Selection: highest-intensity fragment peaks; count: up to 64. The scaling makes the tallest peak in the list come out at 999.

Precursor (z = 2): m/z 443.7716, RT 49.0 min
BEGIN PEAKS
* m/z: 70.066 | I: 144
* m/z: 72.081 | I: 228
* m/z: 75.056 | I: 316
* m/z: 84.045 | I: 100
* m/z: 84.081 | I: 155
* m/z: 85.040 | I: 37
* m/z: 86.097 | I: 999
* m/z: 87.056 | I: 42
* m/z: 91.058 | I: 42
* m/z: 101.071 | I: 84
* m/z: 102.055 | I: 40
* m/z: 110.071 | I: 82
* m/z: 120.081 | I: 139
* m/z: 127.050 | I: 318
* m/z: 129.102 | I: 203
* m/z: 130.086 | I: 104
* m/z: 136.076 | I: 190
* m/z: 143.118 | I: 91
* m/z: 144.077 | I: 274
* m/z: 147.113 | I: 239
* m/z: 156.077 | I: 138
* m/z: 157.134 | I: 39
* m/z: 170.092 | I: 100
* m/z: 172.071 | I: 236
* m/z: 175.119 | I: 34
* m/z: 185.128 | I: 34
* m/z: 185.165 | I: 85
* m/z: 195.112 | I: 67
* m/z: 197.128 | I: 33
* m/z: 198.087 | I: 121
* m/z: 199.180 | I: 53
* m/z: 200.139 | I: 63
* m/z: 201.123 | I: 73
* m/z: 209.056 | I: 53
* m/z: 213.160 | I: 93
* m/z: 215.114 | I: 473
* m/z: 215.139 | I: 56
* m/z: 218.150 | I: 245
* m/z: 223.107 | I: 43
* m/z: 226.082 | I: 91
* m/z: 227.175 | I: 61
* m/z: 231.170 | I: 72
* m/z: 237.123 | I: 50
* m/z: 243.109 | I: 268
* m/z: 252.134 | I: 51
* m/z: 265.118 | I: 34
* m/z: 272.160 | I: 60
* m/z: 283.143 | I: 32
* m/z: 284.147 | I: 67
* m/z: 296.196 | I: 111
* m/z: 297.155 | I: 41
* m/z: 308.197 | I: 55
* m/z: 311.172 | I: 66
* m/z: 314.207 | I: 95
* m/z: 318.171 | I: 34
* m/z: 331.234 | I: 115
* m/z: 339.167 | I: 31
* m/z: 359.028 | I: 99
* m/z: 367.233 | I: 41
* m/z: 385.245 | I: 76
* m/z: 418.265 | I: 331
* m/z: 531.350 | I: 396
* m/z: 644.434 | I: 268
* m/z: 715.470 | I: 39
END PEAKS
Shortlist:
1) (cam)-NALLSLAK, probability 85%
Formula: C39H71N11O12; Monoisotopic mass: 885.5284 Da; Bond coverage: 7 of 7; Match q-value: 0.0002; Protein's organism: Homo sapiens; Measured neutral mass: 885.529 Da
Annotated peaks:
BEGIN PEAKS
* m/z: 70.066 | I: 144 unknown
* m/z: 72.081 | I: 228 unknown
* m/z: 75.056 | I: 316 unknown
* m/z: 84.045 | I: 100 unknown
* m/z: 84.081 | I: 155 immonium K-NH3
* m/z: 85.040 | I: 37 unknown
* m/z: 86.097 | I: 999 immonium L/I
* m/z: 87.056 | I: 42 immonium N
* m/z: 91.058 | I: 42 unknown
* m/z: 101.071 | I: 84 unknown
* m/z: 102.055 | I: 40 unknown
* m/z: 110.071 | I: 82 unknown
* m/z: 120.081 | I: 139 unknown
* m/z: 127.050 | I: 318 unknown
* m/z: 129.102 | I: 203 y1-H2O
* m/z: 130.086 | I: 104 y1-NH3
* m/z: 136.076 | I: 190 unknown
* m/z: 143.118 | I: 91 unknown
* m/z: 144.077 | I: 274 a1
* m/z: 147.113 | I: 239 y1
* m/z: 156.077 | I: 138 unknown
* m/z: 157.134 | I: 39 internal AL-CO
* m/z: 170.092 | I: 100 unknown
* m/z: 172.071 | I: 236 b1
* m/z: 175.119 | I: 34 unknown
* m/z: 185.128 | I: 34 internal AL
* m/z: 185.165 | I: 85 unknown
* m/z: 195.112 | I: 67 unknown
* m/z: 197.128 | I: 33 unknown
* m/z: 198.087 | I: 121 unknown
* m/z: 199.180 | I: 53 internal LL-CO
* m/z: 200.139 | I: 63 y2-H2O
* m/z: 201.123 | I: 73 y2-NH3
* m/z: 209.056 | I: 53 unknown
* m/z: 213.160 | I: 93 unknown
* m/z: 215.114 | I: 473 a2
* m/z: 215.139 | I: 56 unknown
* m/z: 218.150 | I: 245 y2
* m/z: 223.107 | I: 43 unknown
* m/z: 226.082 | I: 91 b2-NH3
* m/z: 227.175 | I: 61 internal LL
* m/z: 231.170 | I: 72 unknown
* m/z: 237.123 | I: 50 unknown
* m/z: 243.109 | I: 268 b2
* m/z: 252.134 | I: 51 unknown
* m/z: 265.118 | I: 34 unknown
* m/z: 272.160 | I: 60 internal SLA
* m/z: 283.143 | I: 32 unknown
* m/z: 284.147 | I: 67 unknown
* m/z: 296.196 | I: 111 unknown
* m/z: 297.155 | I: 41 unknown
* m/z: 308.197 | I: 55 unknown
* m/z: 311.172 | I: 66 unknown
* m/z: 314.207 | I: 95 y3-NH3
* m/z: 318.171 | I: 34 unknown
* m/z: 331.234 | I: 115 y3
* m/z: 339.167 | I: 31 b3-NH3
* m/z: 359.028 | I: 99 unknown
* m/z: 367.233 | I: 41 unknown
* m/z: 385.245 | I: 76 internal ALLS
* m/z: 418.265 | I: 331 y4
* m/z: 531.350 | I: 396 y5
* m/z: 644.434 | I: 268 y6
* m/z: 715.470 | I: 39 y7
END PEAKS

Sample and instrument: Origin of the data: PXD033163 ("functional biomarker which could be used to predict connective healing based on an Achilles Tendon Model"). The sample was obtained from Homo sapiens. Digestion was done with trypsin. For these spectra the fragmentation method was HCD.